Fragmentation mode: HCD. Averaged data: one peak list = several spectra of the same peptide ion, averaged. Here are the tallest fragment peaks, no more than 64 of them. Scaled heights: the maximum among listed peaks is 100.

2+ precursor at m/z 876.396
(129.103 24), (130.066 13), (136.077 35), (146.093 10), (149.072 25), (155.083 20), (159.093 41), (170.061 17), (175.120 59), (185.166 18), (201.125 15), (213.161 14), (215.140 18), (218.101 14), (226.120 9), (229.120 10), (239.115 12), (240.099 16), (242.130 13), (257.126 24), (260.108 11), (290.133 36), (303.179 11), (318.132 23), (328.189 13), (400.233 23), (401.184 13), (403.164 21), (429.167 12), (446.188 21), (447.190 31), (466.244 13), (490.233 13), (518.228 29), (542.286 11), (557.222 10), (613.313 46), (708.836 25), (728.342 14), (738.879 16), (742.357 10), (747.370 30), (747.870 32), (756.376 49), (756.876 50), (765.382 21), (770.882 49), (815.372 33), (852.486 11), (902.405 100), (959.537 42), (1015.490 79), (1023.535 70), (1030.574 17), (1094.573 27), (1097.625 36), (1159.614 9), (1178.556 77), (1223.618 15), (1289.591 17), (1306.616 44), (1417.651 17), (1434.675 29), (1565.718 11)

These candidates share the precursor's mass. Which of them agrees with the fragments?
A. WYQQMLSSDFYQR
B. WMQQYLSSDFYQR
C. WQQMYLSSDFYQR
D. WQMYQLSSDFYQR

It is B, WMQQYLSSDFYQR. Matching the b and y ions to the spectrum gives 9 for A, 14 for B, 10 for C and 11 for D.

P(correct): 99%
Peak labels: 136.08 (imm. Y), 159.09 (imm. W), 175.12 (y1), 201.13 (internal-LS), 257.13 (internal-QQ), 260.11 (internal-MQ), 290.13 (a2), 303.18 (y2), 318.13 (b2), 429.17 (b3-NH3), 446.19 (b3), 466.24 (y3), 557.22 (b4-NH3), 613.31 (y4), 708.84 (y11-H2O 2+), 728.34 (y5), 815.37 (y6), 902.41 (y7), 1015.49 (y8), 1178.56 (y9), 1289.59 (y10-NH3), 1306.62 (y10), 1417.65 (y11-NH3), 1434.68 (y11), 1565.72 (y12)